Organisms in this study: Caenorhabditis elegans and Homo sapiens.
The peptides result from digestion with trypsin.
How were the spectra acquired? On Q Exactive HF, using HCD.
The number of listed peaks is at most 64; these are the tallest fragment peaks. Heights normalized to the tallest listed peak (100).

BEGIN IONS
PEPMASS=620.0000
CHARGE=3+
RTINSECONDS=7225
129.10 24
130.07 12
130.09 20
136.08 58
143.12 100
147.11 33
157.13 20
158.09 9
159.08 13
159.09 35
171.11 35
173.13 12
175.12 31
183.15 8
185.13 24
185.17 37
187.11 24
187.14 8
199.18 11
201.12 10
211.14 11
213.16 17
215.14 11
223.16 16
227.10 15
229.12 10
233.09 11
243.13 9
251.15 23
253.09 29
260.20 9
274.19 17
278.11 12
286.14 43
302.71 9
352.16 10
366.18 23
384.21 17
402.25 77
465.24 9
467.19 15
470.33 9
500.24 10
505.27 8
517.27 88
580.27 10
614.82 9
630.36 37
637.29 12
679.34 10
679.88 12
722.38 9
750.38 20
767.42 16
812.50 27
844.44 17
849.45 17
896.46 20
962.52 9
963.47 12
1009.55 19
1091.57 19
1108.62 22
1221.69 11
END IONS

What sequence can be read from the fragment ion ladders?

With m/z 620.0000 and charge 3+, the precursor has a neutral mass of 1856.978 Da.

y series | from C-terminus | start H2O + H+ (19.018):
y1 175.12: +156.10 = R
y3 402.25: +227.13 = a gap that fits A + R, or L/I + N, or Q + V (order open)
y4 517.27: +115.02 = perhaps D
y5 630.36: +113.09 = L/I
y6 767.42: +137.06 = H
y7 896.46: +129.04 = E
y8 1009.55: +113.09 = L/I
y9 1108.62: +99.07 = V
y10 1221.69: +113.07 = L/I
Gap between the last y ion and the whole peptide (MH+): 636.30 = an unassigned stretch

Reading from the N-terminal end, the b series starts at a proton (1.007):
b2 171.11: +170.10 = a gap that fits A + V, or G + L/I (order open)
b3 286.14: +115.03 = D
b5 500.24: +214.10 = a gap that fits D + V (order open)
b6 637.29: +137.05 = H
b7 750.38: +113.09 = L/I
b8 849.45: +99.07 = V
b9 962.52: +113.07 = L/I
b10 1091.57: +129.05 = E

Result: [170.10 Da]D[214.10 Da]HLVLEHL[115.02 Da][227.13 Da]R, incomplete where a mass is shown. Mass does not tell L from I, so L stands for either.

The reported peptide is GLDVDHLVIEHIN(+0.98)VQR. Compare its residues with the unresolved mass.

170.10 = GL (calculated 170.106)
214.10 = VD (calculated 214.095)
115.02 = N(+0.98) (calculated 115.027)
227.13 = VQ (calculated 227.127)
Whole peptide: calculated 1856.974 Da, measured 1856.978.

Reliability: firm, 98%
Labelled peaks:
143.12	a2
158.09	y1-NH3
171.11	b2
175.12	y1
185.17	internal LV-CO
201.12	internal LD-CO
213.16	internal LV
215.14	internal IE-CO
223.16	internal HL-CO
229.12	internal LD
243.13	internal IE
251.15	internal HL
253.09	internal DH
286.14	b3
352.16	internal VDH
366.18	internal DHL
384.21	y6++
402.25	y3
465.24	internal VDHL
467.19	internal DVDH
500.24	b5
505.27	y8++
517.27	y4
614.82	b11++
630.36	y5
637.29	b6
679.88	y11++
722.38	a7
750.38	b7
767.42	y6
844.44	y14++
849.45	b8
896.46	y7
962.52	b9
1009.55	y8
1091.57	b10
1108.62	y9
1221.69	y10